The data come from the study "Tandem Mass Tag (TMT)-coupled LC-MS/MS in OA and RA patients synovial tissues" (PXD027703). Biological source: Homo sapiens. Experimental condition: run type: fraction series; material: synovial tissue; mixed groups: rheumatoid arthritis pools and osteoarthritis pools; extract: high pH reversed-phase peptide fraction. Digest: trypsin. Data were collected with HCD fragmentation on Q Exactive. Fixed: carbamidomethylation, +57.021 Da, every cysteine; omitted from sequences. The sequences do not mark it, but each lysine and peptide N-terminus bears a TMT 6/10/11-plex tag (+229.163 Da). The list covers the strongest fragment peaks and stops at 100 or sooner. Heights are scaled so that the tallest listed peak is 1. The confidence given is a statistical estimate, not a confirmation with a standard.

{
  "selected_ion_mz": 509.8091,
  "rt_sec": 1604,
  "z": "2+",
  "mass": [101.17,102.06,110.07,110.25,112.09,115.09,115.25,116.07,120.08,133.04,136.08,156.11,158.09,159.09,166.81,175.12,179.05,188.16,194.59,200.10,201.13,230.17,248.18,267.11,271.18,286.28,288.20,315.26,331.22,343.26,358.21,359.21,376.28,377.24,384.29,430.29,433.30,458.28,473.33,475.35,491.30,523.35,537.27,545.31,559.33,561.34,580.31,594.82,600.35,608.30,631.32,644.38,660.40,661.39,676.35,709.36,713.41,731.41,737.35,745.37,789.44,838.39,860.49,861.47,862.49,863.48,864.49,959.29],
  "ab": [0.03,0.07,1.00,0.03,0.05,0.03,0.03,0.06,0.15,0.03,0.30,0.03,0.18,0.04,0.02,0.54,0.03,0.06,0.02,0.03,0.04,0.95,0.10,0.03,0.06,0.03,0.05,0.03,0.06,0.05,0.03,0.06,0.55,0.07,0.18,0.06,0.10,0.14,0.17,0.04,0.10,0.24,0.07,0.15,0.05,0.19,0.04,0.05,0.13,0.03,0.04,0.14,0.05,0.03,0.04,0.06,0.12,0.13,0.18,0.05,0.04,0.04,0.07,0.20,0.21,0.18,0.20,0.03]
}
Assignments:
  175.12 y1
  288.20 y2
  561.34 y5
  676.35 y6
  343.26 b1
  458.28 b2
  545.31 b3
  644.38 b4
  731.41 b5
  158.09 y1-NH3
  271.18 y2-NH3
  358.21 y3-NH3
  713.41 b5-H2O
  315.26 a1
  430.29 a2
  112.09 immonium R-NH3
  230.17 intact tag
Plausible peptides:
  LDSVSLR (confidence 98%)
Modifications: only the fixed ones
Formula: C41[13C]4H80N11[15N]O14
Calculated monoisotopic mass: 1017.6021 Da
Precursor mass error: +1.5 ppm
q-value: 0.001
From protein: Collectin-12 (COLEC12, Q5KU26)
Residues: 394-400
Neutral mass: 1017.604 Da